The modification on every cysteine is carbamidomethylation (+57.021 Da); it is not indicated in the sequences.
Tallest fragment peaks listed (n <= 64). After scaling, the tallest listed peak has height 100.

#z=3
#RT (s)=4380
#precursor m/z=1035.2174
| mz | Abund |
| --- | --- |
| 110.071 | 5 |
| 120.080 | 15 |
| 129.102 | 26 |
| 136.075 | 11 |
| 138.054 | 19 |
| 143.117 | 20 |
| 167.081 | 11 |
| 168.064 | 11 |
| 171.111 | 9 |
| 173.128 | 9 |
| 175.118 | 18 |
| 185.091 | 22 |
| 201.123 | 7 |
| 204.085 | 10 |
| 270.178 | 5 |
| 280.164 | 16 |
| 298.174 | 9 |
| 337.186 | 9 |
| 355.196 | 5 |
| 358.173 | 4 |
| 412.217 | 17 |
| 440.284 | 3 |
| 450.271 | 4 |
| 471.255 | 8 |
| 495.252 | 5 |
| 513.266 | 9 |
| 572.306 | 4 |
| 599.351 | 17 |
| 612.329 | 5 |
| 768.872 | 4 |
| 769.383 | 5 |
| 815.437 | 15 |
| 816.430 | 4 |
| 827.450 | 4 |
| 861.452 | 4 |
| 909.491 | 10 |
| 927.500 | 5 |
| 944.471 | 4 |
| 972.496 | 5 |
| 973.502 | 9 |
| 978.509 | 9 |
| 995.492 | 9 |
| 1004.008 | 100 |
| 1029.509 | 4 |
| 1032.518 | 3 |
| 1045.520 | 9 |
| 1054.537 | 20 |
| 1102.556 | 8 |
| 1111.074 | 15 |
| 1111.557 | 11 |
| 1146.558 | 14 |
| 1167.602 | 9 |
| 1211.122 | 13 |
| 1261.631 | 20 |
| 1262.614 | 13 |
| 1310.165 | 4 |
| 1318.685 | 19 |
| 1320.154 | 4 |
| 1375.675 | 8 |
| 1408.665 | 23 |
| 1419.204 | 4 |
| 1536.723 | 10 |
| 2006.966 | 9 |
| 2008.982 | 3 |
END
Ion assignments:
m/z 175.118: y(1) +R
m/z 815.437: y(7)
m/z 944.471: y(8) +E
m/z 1045.520: y(9) +T
m/z 1146.558: y(10) +T
m/z 1408.665: y(12) +FD
m/z 768.872: y(13)++ +K
m/z 1004.008: y(17)++
m/z 1054.537: y(18)++ +T
m/z 1111.074: y(19)++ +L
m/z 1167.602: y(20)++ +L
m/z 1211.122: y(21)++ +S
m/z 1261.631: y(22)++ +T
m/z 1318.685: y(23)++ +N
m/z 978.509: y(26)+++ +PSI
m/z 171.111: b(2) +GL
m/z 355.196: b(4) +PS
m/z 816.430: y(14)-H2O++
m/z 995.492: y(17)-NH3++
m/z 1102.556: y(19)-NH3++
m/z 1310.165: y(23)-NH3++
m/z 337.186: b(4)-H2O
m/z 450.271: b(5)-H2O
m/z 143.117: a(2)
m/z 167.081: PS-H2O internal
m/z 173.128: SI-CO internal
m/z 185.091: PS internal
m/z 201.123: SI internal
m/z 280.164: LPS-H2O internal
m/z 298.174: LPS internal
m/z 358.173: PPY internal
m/z 412.217: PSIN internal
m/z 471.255: PPYL internal
m/z 513.266: PSINT internal
m/z 599.351: PPYLK internal
m/z 120.080: Imm-F
m/z 136.075: Imm-Y
Likeliest peptide: GLPSINTSLLTPPYLKFDTTEGQENVIR
P(correct): 99%
Mods: none
Chemical formula: C139H223N35O45
Theoretical neutral mass: 3102.6237 Da
Mass error: +2.1 ppm
Explained intensity: 72%
Bonds covered: 16 of 27
Neutral mass: 3102.630 Da
Order not fixed by the main ion series: G1-L2, P3-S4, P12-L15, F17-D18, G22-I27

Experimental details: Sample organism: Homo sapiens. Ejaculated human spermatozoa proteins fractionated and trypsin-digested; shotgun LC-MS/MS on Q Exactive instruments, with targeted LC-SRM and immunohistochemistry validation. Digestion: trypsin. MS/MS fragmentation: HCD.